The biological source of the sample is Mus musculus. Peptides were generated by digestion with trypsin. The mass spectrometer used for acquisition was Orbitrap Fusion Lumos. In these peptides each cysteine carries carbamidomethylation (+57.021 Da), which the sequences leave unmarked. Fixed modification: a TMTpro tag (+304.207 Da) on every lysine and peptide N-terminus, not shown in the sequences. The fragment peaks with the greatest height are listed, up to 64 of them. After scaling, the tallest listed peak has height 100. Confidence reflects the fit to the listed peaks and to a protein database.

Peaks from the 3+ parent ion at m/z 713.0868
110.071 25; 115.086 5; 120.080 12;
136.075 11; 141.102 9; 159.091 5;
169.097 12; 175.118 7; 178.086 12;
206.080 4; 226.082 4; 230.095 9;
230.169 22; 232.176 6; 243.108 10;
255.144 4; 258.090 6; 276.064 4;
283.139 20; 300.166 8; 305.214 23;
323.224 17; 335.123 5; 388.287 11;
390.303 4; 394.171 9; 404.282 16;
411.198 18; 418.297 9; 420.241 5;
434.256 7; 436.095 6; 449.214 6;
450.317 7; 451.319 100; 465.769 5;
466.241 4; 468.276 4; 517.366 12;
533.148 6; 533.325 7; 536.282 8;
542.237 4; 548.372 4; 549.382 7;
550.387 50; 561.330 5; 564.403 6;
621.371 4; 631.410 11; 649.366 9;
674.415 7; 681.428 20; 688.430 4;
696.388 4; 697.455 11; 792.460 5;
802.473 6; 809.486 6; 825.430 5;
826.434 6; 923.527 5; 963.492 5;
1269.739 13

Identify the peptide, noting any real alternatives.
VLNGNQQVVETSLK [99%]

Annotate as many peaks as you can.
y1	451.319
y2	564.403
b1	404.282
b2	517.366
b3	631.410
b4	688.430
b5	802.473
whole tag	305.214

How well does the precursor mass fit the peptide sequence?
We calculate m/z 713.0873, so the error is -0.7 ppm.

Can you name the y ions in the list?
y1 and y2.